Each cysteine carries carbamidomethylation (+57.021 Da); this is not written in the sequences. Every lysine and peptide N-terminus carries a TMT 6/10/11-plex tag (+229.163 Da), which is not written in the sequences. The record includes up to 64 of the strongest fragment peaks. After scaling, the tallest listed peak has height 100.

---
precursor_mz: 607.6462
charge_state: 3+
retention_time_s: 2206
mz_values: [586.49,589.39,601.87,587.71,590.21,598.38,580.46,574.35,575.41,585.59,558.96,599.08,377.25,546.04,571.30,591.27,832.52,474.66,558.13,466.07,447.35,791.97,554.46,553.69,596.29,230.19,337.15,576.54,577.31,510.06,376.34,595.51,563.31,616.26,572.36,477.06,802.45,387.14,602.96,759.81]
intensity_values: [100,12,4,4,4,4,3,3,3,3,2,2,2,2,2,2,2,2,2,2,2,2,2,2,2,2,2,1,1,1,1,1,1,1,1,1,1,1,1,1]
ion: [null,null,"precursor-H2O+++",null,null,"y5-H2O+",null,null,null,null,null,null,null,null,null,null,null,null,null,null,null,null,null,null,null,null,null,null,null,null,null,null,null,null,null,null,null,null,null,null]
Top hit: SRAEQM[Oxidation]ASVQNAQR - fairly confident
PTMs: oxidation on M6 | Chemical formula: C69[13C]4H126N25[15N]O26S | Calculated monoisotopic mass: 1819.9162 Da | Precursor error: +0.3 ppm | Matched intensity: 4% | Backbone bonds with an ion: 0 of 13 | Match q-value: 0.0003 | Measured neutral mass: 1819.917 Da | Order taken from the database: S1-R14

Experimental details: Biological source: Homo sapiens. Proteins were digested with trypsin. The peptide ions were fragmented by CID; the mass spectrometer was Orbitrap Fusion. Fragments were measured at unit resolution, so match them within 0.5 m/z.